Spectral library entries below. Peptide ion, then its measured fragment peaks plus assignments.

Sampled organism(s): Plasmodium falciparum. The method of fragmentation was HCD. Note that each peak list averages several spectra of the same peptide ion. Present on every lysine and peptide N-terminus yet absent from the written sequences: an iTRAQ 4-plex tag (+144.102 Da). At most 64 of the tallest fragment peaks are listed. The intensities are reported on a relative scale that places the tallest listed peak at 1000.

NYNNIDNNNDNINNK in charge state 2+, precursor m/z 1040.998
BEGIN PEAKS
102.055 [67]
110.071 [339]
129.103 [240]
133.061 [47]
136.062 [409]
136.076 [228] Imm-Y
145.108 [530] cleaved tag
147.113 [118]
152.057 [219]
167.045 [69]
175.119 [158]
184.072 [167]
185.056 [72]
195.040 [96]
200.140 [66] int(NI-CO)
202.082 [96] int(DN-CO)
212.067 [256]
216.098 [128]
226.083 [119]
226.119 [68]
228.135 [83] int(NI)
228.183 [254]
229.094 [356] int(NN)
230.078 [189] int(DN)
231.158 [122] a1+
244.094 [100]
259.153 [731] b1+
278.113 [53] int(YN)
281.088 [61]
291.216 [1000] y1+
309.083 [116]
312.050 [93]
326.110 [163]
327.094 [79]
330.061 [69]
343.137 [94] int(NNN)
344.121 [94] int(DNN)
378.248 [185]
388.232 [181] y2-NH3+
394.221 [110] a2+
405.259 [667] y2+
422.217 [239] b2+
502.276 [184] y3-NH3+
519.302 [819] y3+
536.260 [404] b3+
537.249 [248]
622.312 [173] a4+
632.386 [196] y4+
633.278 [130] b4-NH3+
650.303 [869] b4+
651.297 [316] y10-NH3++
729.403 [136] y5-NH3+
735.393 [98] a5+
746.430 [443] y5+
763.387 [332] b5+
861.459 [113] y6+
878.416 [328] b6+
975.501 [128] y7+
1023.486 [99]
1023.976 [183]
1032.487 [384] parent-NH3++
1089.549 [114] y8+
1203.584 [184] y9+
1318.605 [172] y10+
END PEAKS
P(correct): 99%

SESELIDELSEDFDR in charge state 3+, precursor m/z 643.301
BEGIN PEAKS
102.055 [230] Imm-E
104.053 [86]
110.072 [98]
129.103 [153]
136.076 [337]
143.118 [71]
145.109 [117] cleaved tag
147.113 [59]
158.093 [68] y1-NH3+
159.092 [89]
169.134 [64]
175.120 [413] y1+
183.113 [60] int(LS-H2O)
185.056 [69]
197.129 [78]
199.108 [58]
201.124 [105] int(LS)
215.140 [77]
217.083 [166] int(ES)
228.135 [83]
229.119 [179] int(ID)
232.141 [116] b1+
245.078 [316] int(DE)
273.120 [61] y2-NH3+
291.216 [502]
312.156 [59]
332.109 [80] int(SED)
361.185 [95] b2+
402.248 [119]
404.300 [204]
422.218 [85]
437.216 [406] y3+
448.218 [100] b3+
478.268 [136]
493.291 [76]
503.296 [106]
521.286 [298]
549.265 [64] a4+
552.243 [250] y4+
559.250 [139] b4-H2O+
577.261 [944] b4+
606.327 [91]
631.354 [157]
634.372 [272]
636.314 [142]
659.349 [92]
662.350 [76] a5+
681.286 [204] y5+
690.345 [1000] b5+
703.860 [125]
730.424 [94]
768.318 [789] y6+
781.441 [177]
783.380 [222]
802.448 [152]
803.433 [196] b6+
859.471 [71]
881.404 [210] y7+
914.423 [127]
918.458 [293] b7+
974.494 [64]
1010.446 [92] y8+
1047.500 [140] b8+
1125.473 [161] y9+
END PEAKS
P(correct): 99%

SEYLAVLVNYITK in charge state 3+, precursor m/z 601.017
BEGIN PEAKS
101.071 [33]
102.055 [42] Imm-E
104.053 [32]
110.072 [83]
122.081 [199]
129.103 [110]
132.102 [83]
136.076 [410] Imm-Y
143.118 [33]
145.109 [89] cleaved tag
161.075 [40]
166.087 [87]
173.129 [174]
185.165 [115] int(VL-CO)
193.098 [103]
199.182 [68]
201.124 [163]
213.160 [64] int(VL)
214.119 [67] int(VN)
215.140 [42] int(IT)
219.135 [283]
226.181 [131]
228.185 [25]
229.120 [22]
249.161 [54]
250.120 [130] int(NY-CO)
278.115 [59] int(NY)
291.216 [492] y1+
306.183 [129]
314.209 [47]
327.203 [23] int(LVN)
329.692 [35]
359.207 [94]
360.192 [58]
377.184 [36] int(VNY)
392.265 [753] y2+
404.223 [61]
404.302 [57]
472.291 [116]
496.255 [49] a3+
505.349 [373] y3+
506.309 [39]
524.250 [226] b3+
529.311 [96]
546.339 [60]
598.408 [41]
609.339 [79] a4+
629.378 [69]
637.334 [418] b4+
657.371 [705]
668.414 [166] y4+
680.375 [29] a5+
707.372 [25]
708.372 [1000] b5+
756.440 [706]
758.437 [51]
765.432 [57] y5-NH3+
779.443 [56] a6+
782.459 [270] y5+
807.440 [676] b6+
864.499 [45] y6-NH3+
869.525 [227]
881.526 [88] y6+
920.527 [140] b7+
END PEAKS
P(correct): 99%